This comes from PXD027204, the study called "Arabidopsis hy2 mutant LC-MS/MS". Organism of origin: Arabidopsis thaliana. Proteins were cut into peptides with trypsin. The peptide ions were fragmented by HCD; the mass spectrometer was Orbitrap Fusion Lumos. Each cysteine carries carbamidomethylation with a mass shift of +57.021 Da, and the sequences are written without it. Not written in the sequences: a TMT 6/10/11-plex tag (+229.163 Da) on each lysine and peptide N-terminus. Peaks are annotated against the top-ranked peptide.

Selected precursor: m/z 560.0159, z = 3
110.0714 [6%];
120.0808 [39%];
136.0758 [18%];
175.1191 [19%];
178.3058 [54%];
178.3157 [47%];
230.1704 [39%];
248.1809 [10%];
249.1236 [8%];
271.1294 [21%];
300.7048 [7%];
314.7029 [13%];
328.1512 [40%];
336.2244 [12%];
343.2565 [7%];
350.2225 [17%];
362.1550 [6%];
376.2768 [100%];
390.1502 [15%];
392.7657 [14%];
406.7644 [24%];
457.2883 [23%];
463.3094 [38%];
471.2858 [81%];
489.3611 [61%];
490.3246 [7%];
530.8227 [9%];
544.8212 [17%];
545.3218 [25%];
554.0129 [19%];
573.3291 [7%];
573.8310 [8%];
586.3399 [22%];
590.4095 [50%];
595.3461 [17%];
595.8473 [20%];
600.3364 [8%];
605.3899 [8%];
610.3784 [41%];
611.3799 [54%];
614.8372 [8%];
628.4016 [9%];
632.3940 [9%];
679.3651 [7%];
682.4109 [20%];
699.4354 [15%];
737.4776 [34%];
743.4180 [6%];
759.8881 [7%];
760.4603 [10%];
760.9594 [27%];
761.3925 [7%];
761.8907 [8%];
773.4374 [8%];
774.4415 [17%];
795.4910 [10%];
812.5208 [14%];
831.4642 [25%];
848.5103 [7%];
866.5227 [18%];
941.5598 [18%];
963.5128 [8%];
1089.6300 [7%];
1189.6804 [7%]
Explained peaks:
y1 376.28
y2 489.36
y3 590.41
y4 737.48
y5 866.52
b3 628.40
b3^2 314.70
b4 699.44
b4^2 350.22
b5 812.52
b5^2 406.76
b6 941.56
b6^2 471.29
b7^2 544.82
b8 1189.68
b8^2 595.35
y5-18 848.51
b4-17 682.41
b5-17 795.49
b8-18^2 586.34
p-18^3 554.01
int(FT) 249.12
imm F 120.08
whole tag 230.17
b8^2 iso1 595.85
Plausible peptides: {"RIEAIEFTIK": "near certain"}
Modified residues: only the fixed ones; Calculated monoisotopic mass: 1677.0231 Da; Precursor mass error: +1.7 ppm; Matched intensity: 51%